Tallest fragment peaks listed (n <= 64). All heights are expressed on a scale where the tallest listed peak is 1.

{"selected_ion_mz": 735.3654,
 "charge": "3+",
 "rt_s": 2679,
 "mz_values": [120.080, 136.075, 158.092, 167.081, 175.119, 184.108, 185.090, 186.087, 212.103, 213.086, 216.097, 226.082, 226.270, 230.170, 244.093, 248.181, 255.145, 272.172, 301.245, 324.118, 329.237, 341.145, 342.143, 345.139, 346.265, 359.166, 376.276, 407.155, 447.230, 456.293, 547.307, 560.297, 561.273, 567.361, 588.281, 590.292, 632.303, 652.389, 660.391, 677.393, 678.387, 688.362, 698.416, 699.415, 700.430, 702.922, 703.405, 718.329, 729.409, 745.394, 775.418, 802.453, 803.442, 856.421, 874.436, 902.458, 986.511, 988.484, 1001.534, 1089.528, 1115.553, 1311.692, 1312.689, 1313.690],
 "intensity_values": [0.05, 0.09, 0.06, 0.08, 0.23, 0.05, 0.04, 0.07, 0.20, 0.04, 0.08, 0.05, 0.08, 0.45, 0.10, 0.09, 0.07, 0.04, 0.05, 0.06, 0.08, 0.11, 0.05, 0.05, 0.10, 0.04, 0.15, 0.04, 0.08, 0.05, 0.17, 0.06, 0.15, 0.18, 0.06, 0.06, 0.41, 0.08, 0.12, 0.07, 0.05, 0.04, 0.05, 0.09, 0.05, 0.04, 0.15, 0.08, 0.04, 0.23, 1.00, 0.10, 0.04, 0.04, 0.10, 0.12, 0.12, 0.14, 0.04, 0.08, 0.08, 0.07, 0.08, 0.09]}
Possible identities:
#1 [TMT6plex]-VW[Dioxidation]LDPNETNEIANANSR (prob. 90%)
Modified residues: a TMT 6/10/11-plex tag on the N-terminus and dioxidation on W2
Formula: C90[13C]4H147N26[15N]O34
Calculated monoisotopic mass: 2203.0708 Da
Precursor error: +1.6 ppm
Matched intensity: 63%
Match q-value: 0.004
Source protein: Large ribosomal subunit protein eL19 (RPL19, P84098)
Protein positions: 22-38
Observed mass: 2203.074 Da
Interpreted peaks:
- y1, 175.119
- y4, 447.230
- y5, 561.273
- y6, 632.303
- y7, 745.394
- y8, 874.436
- y9, 988.484
- y10, 1089.528
- b1, 329.237
- b2, 547.307
- b3, 660.391
- b4, 775.418
- b6, 986.511
- b7, 1115.553
- y1-NH3, 158.092
- y3-NH3, 359.166
- y8-H2O, 856.421
- a1, 301.245
- int. PN-CO, 184.108
- int. DP-CO, 185.090
- int. AN, 186.087
- int. PN, 212.103
- int. DP, 213.086
- int. TN, 216.097
- int. NE-H2O, 226.082
- int. NE, 244.093
- int. PNE, 341.145
- int. NET, 345.139
- tag ion, 230.170

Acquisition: Species of origin: Homo sapiens. Digested with trypsin. Tandem mass spectra were obtained on Orbitrap Fusion by means of HCD fragmentation.